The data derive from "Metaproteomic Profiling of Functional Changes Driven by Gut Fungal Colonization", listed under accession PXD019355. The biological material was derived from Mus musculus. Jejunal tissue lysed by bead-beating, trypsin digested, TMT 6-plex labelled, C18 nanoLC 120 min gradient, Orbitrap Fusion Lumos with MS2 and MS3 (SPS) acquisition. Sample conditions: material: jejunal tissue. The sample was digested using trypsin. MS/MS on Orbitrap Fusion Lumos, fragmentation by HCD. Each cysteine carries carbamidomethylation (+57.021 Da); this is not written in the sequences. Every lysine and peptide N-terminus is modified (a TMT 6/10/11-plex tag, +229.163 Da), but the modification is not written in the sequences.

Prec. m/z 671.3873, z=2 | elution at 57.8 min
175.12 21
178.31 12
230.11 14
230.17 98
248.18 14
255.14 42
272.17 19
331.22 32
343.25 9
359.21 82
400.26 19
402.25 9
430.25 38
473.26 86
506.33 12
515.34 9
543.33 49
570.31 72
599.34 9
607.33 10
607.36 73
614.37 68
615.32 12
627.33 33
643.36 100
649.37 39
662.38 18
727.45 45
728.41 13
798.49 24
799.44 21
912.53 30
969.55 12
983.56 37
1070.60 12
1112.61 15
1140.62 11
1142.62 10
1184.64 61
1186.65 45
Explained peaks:
  230.17 whole tag
  359.21 b1
  614.37 b4
  543.33 b3
  727.45 b5
  255.14 y2-NH3
  430.25 b2
  983.56 y10
  331.22 a1
  912.53 b7
  798.49 b6
  175.12 y1
  799.44 y8
  272.17 y2
  662.38 parent-H2O^2
  728.41 y7
  969.55 b8
  615.32 y6
  1070.60 b9
  515.34 a3
  402.25 a2
Sequence: EALALANGTPR
Match probability: 99%
Modified residues: only the fixed ones
Calculated monoisotopic mass: 1340.7615 Da
Precursor mass error: -1.1 ppm
Backbone bonds with an ion: 10 of 10
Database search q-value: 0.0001
Species: Mus musculus